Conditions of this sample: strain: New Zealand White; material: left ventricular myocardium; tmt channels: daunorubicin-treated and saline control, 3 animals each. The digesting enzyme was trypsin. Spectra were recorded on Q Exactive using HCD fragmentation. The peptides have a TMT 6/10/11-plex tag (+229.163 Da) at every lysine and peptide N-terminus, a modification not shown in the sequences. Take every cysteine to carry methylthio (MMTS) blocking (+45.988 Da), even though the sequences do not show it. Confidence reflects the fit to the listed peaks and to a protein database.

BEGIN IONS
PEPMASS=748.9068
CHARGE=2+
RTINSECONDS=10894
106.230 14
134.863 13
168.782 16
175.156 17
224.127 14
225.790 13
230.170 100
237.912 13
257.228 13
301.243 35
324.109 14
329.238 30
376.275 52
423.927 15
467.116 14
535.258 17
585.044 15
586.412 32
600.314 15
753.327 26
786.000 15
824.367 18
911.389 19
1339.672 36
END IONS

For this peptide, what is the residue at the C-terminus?
Residue: lysine (K).

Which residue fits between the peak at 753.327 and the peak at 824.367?
The residue mass of alanine (A) is 71.037, which matches the gap of 71.040.

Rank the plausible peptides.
{"VCGMSASPLK": "99%"}

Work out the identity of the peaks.
intact tag at 230.17, a1 at 301.24, b1 at 329.24, y1 at 376.28, b3 at 535.26, y3 at 586.41, b5 at 753.33, b6 at 824.37